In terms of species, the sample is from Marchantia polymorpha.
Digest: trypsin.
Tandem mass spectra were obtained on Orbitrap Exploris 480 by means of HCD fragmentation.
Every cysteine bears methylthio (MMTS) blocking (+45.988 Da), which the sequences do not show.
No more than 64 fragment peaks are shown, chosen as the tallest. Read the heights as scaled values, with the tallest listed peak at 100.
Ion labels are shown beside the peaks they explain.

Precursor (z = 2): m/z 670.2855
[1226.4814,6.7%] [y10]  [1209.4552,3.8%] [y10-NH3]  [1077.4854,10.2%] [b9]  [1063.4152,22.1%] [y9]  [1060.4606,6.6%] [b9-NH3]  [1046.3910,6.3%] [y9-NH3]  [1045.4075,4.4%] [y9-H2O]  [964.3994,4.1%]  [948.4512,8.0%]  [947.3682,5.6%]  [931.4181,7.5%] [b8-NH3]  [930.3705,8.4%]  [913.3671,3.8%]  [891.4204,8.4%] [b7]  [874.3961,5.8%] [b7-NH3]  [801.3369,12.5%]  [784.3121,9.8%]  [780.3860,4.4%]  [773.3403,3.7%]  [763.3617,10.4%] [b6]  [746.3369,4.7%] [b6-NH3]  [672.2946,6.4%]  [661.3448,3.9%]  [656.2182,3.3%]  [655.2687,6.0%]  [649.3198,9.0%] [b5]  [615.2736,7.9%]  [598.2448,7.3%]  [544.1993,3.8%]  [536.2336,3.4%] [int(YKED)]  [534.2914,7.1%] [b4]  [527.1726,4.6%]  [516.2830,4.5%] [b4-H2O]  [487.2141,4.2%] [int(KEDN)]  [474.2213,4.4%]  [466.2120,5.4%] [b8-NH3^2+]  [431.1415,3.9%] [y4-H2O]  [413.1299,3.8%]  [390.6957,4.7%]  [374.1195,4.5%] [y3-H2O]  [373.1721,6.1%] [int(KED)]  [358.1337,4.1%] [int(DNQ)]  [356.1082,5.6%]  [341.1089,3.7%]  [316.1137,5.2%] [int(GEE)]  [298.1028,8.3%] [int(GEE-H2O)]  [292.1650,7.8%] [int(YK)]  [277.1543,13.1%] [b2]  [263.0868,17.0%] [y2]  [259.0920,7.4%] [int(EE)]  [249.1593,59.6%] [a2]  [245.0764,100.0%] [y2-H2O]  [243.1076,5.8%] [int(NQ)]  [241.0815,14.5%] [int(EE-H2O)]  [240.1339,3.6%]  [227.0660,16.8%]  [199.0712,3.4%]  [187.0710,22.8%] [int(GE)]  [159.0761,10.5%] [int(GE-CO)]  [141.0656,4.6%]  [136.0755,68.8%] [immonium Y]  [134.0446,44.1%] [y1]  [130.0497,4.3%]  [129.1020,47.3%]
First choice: LYKEDNQGEED (prob. 0.99)
Bond coverage: 8 of 10
Order not fixed by the main ion series: K3-E4, G8-E9